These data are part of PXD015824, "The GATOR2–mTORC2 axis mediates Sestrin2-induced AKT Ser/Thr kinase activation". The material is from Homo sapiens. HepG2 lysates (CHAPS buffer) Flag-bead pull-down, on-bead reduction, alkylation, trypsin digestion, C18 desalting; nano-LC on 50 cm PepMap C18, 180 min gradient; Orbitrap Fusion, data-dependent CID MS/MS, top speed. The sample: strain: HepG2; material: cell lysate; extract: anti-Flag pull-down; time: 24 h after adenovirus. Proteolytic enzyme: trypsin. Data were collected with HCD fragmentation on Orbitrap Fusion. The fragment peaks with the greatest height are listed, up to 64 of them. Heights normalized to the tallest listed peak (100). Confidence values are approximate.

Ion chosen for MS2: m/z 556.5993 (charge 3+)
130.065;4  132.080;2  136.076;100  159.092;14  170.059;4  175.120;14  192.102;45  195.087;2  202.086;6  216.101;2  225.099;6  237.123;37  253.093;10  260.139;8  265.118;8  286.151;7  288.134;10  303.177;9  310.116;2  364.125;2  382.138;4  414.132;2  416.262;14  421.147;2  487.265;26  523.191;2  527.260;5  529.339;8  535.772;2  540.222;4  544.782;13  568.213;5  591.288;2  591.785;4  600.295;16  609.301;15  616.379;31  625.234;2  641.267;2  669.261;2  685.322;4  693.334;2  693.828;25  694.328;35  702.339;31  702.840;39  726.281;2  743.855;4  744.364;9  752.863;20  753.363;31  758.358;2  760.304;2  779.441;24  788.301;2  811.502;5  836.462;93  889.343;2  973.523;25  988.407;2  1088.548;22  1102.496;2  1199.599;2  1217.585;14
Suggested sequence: YTWEDHGYSLIQR
Certainty: very high, 99%
Molecular formula: C76H106N20O23
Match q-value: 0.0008
Specificity: one end was not made by the enzyme
Stretches of unproven order: none
Annotated peaks: imm(Y) = 136.08, imm(W) = 159.09, y(1) = 175.12, internal HG = 195.09, internal DH-CO = 225.10, a(2) = 237.12, internal DH = 253.09, internal TW-CO = 260.14, b(2) = 265.12, y(2)-NH3 = 286.15, internal TW = 288.13, y(2) = 303.18, internal DHG = 310.12, internal EDH-H2O = 364.13, internal EDH = 382.14, y(3) = 416.26, y(8)(2+) = 487.27, y(4) = 529.34, y(9)-H2O(2+) = 535.77, y(9)(2+) = 544.78, internal WEDH = 568.21, y(10)-H2O(2+) = 600.30, y(10)(2+) = 609.30, y(5) = 616.38, y(11)-H2O(2+) = 693.33, y(11)-NH3(2+) = 693.83, y(11)-NH3(2+) 13C = 694.33, y(11)(2+) = 702.34, y(11)(2+) 13C = 702.84, y(12)-H2O(2+) = 743.86, y(12)(2+) = 752.86, y(12)(2+) 13C = 753.36, y(6) = 779.44, y(7) = 836.46, b(7) = 889.34, y(8) = 973.52, y(9) = 1088.55, y(10) = 1217.59